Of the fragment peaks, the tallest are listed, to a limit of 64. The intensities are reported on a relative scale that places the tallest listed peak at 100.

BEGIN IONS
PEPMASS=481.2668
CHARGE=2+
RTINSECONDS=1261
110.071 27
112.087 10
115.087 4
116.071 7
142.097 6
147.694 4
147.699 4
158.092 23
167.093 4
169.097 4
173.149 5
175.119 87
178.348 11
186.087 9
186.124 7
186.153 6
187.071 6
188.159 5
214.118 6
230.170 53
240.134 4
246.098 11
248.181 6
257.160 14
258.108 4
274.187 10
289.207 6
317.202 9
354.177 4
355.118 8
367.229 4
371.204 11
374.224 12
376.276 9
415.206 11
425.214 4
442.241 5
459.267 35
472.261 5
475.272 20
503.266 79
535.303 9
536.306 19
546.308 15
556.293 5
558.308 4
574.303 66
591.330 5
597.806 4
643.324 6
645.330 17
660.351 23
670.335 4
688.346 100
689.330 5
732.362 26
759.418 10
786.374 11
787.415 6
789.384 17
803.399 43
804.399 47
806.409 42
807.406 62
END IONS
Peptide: (+229.16)-SGEANVR
Estimated confidence: very strong
Runners-up: none
Chemical formula: C36[13C]4H69N12[15N]O14
Mass error: -0.1 ppm
Cleavages seen: 6 of 6
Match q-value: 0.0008
Protein match: Prostaglandin F2 receptor negative regulator (PTGFRN, Q9P2B2)
Fragment matches: 112.087 -> immonium R-17 | 158.092 -> y1-17 | 175.119 -> y1 | 186.087 -> internal AN | 186.124 -> internal NV-28 | 187.071 -> internal GE | 214.118 -> internal NV | 230.170 -> intact tag | 257.160 -> y2-17 | 258.108 -> internal GEA | 274.187 -> y2 | 289.207 -> a1 | 317.202 -> b1 | 371.204 -> y3-17 | 374.224 -> b2 | 442.241 -> y4-17 | 459.267 -> y4 | 472.261 -> p-18^2+ | 475.272 -> a3 | 503.266 -> b3 | 546.308 -> a4 | 556.293 -> b4-18 | 574.303 -> b4 | 645.330 -> y6 | 660.351 -> a5 | 670.335 -> b5-18 | 688.346 -> b5 | 759.418 -> a6 | 787.415 -> b6

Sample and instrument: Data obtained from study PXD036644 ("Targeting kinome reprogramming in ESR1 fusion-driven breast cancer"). Organisms in this study: Homo sapiens and Mus musculus. Sample conditions: material: patient-derived xenograft tumor; clinical group: ER-positive breast cancer; fraction: 05. Proteins were digested with trypsin. MS2 spectra: HCD, acquired on LTQ Orbitrap.